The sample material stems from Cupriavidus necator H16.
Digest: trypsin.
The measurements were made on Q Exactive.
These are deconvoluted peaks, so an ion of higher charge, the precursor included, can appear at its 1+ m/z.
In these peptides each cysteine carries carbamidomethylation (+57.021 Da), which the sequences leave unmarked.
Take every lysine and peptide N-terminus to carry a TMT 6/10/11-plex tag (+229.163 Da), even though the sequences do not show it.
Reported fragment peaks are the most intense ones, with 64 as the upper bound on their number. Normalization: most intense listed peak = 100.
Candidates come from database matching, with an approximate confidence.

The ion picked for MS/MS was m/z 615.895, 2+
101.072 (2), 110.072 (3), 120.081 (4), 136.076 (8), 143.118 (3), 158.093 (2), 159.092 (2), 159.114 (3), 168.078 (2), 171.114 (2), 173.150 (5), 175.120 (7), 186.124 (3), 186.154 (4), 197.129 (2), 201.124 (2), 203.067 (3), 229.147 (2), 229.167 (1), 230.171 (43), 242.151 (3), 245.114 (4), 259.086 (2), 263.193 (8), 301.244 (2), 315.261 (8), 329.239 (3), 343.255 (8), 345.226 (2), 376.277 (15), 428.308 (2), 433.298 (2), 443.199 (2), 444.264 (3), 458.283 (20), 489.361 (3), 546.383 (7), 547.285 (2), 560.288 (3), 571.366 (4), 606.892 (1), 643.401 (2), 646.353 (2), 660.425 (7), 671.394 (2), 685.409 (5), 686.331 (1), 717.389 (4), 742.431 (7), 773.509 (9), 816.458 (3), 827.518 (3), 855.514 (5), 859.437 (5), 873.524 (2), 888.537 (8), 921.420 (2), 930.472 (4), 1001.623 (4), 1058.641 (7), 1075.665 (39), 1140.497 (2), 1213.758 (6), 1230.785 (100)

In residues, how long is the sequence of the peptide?
Its length is 7 residues.

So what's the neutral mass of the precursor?
Take the m/z, subtract 1.00728, multiply what remains by 2, and you get 1229.775 Da.

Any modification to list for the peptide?
No, there is none to report.

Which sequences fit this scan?
IDLNGIK (prob. 0.99)

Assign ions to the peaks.
prec 1230.79
intact tag 230.17
b2 458.28
y1 376.28
y5 773.51
y6 888.54
a1 315.26
b1 343.26
b5 742.43
y3 546.38
y4 660.43
b4 685.41
b6 855.51
b3 571.37
a6 827.52
y2 489.36
y4-17 643.40
prec-18^2 606.89

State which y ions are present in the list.
y1, y2, y3, y4, y5 and y6.

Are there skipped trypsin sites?
Count: 0.